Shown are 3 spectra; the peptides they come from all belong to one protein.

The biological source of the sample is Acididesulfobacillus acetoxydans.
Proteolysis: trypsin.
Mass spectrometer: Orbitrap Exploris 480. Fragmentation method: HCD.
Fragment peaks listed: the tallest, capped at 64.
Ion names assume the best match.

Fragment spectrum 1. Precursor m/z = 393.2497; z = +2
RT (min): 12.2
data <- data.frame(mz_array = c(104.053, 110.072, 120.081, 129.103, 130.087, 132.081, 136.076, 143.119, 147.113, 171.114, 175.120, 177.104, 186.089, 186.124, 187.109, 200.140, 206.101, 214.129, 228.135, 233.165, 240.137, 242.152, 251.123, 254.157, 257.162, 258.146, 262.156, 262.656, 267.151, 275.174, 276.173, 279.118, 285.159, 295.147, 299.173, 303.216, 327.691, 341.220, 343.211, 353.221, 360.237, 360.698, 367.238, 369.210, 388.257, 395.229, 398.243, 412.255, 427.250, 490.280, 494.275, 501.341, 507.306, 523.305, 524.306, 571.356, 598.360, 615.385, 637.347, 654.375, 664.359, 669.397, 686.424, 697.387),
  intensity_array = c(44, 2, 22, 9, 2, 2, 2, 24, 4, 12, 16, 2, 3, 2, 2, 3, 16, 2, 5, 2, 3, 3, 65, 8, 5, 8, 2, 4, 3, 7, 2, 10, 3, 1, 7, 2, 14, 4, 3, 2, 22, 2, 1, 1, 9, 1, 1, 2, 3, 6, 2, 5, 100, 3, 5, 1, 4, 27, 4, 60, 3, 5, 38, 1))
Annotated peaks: 129.103 y1-H2O | 130.087 y1-NH3 | 143.119 a2 | 147.113 y1 | 171.114 b2 | 257.162 a3 | 258.146 y2-NH3 | 275.174 y2 | 285.159 b3 | 299.173 internal-ANL | 341.220 internal-NLL | 388.257 y3 | 398.243 b4 | 412.255 internal-ANLL | 501.341 y4 | 598.360 y5-NH3 | 615.385 y5 | 669.397 y6-NH3 | 686.424 y6
Suggested sequence: VANLLQK
Posterior probability: 99%

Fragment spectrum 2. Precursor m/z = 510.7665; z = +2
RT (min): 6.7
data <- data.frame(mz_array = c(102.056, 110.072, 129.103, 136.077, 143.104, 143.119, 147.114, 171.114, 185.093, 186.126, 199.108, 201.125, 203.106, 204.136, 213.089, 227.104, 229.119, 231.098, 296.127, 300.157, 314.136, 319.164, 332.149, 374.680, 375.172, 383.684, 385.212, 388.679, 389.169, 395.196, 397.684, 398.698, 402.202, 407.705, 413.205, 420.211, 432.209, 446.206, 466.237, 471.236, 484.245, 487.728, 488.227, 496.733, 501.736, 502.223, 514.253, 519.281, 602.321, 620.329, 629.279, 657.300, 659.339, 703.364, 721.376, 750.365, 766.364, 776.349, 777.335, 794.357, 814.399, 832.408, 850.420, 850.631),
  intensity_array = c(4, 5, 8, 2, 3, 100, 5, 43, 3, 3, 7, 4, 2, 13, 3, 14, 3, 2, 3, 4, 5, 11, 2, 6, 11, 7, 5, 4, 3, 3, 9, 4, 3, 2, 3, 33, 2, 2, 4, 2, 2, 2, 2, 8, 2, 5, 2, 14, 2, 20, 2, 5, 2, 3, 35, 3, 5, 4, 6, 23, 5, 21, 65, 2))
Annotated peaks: 102.056 imm E | 129.103 y1-H2O | 143.119 a2 | 147.114 y1 | 171.114 b2 | 185.093 internal-TT-H2O | 186.126 y2-H2O | 201.125 internal-TV | 203.106 internal-TT | 204.136 y2 | 213.089 internal-ET-H2O | 229.119 internal-VE | 231.098 internal-ET | 300.157 b3 | 314.136 internal-ETT-H2O | 319.164 y3 | 332.149 internal-ETT | 402.202 y4-H2O | 420.211 y4 | 484.245 b5-H2O | 519.281 y5 | 602.321 y6-H2O | 620.329 y6 | 703.364 y7-H2O | 721.376 y7 | 832.408 y8-H2O | 850.420 y8
Suggested sequence: AVETTVTDGK
Posterior probability: 99%

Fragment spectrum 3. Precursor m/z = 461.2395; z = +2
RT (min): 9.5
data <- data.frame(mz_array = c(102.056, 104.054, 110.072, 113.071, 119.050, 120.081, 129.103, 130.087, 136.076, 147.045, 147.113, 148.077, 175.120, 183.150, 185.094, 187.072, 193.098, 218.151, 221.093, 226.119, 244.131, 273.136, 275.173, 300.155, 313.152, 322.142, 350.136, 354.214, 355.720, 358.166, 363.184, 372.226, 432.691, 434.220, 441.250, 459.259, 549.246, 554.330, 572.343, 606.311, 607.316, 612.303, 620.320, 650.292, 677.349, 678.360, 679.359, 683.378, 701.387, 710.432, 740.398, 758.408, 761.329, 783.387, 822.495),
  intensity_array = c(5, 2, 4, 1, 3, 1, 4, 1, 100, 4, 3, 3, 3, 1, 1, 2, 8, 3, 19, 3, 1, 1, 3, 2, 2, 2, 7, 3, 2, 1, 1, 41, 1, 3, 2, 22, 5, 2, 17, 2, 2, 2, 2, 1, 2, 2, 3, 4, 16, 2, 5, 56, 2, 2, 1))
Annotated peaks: 102.056 imm E | 129.103 y1-H2O | 130.087 y1-NH3 | 136.076 imm Y | 147.113 y1 | 185.094 internal-SP | 187.072 internal-GE | 193.098 a2 | 218.151 y2 | 221.093 b2 | 226.119 internal-PGA | 275.173 y3 | 300.155 internal-GEL | 313.152 internal-SPGA | 322.142 a3 | 350.136 b3 | 354.214 y4-H2O | 372.226 y4 | 441.250 y5-H2O | 459.259 y5 | 554.330 y6-H2O | 572.343 y6 | 683.378 y7-H2O | 701.387 y7 | 740.398 y8-H2O | 758.408 y8
Suggested sequence: YGELSPGAK
Posterior probability: 99%

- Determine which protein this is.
  Amidohydrolase family (DEACI_0295, A0A8S0VYG4).

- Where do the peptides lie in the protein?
  VANLLQK (324-330), YGELSPGAK (363-371), AVETTVTDGK (402-411).

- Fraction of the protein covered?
  26 of 442 residues (6%).